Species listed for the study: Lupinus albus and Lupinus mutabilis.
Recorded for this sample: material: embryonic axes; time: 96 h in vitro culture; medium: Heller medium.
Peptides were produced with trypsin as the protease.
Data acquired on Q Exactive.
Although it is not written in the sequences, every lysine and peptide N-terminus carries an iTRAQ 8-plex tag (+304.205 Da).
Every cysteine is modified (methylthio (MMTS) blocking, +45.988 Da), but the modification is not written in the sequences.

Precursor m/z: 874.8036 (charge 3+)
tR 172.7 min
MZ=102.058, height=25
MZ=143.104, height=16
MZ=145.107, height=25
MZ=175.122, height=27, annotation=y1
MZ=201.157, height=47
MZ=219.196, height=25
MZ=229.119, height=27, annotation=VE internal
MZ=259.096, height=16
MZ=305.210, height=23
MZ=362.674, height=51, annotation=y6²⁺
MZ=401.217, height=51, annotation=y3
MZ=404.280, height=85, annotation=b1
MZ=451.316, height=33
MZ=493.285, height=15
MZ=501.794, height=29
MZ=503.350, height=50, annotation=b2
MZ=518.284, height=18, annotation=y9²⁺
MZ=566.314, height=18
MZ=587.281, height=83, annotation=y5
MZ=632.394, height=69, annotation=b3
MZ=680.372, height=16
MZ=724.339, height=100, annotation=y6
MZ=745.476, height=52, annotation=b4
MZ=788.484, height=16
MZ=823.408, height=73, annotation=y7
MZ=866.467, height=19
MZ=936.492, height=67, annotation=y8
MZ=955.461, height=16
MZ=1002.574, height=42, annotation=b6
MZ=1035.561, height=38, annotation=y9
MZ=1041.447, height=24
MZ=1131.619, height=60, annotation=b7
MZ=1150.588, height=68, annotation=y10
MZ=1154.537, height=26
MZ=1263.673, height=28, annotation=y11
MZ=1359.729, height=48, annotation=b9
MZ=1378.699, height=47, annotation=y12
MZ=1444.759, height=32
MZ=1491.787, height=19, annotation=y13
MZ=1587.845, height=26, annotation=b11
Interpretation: VVELQEELDIDVLVHGEPER
Probability correct: 99%
Next best: none close
Mods: only the fixed ones
Matched intensity: 73%
Bond coverage: 16 of 19
Measured neutral mass: 2621.389 Da
Residues the ladder does not order: Q5-E6, G16-E17, P18-E19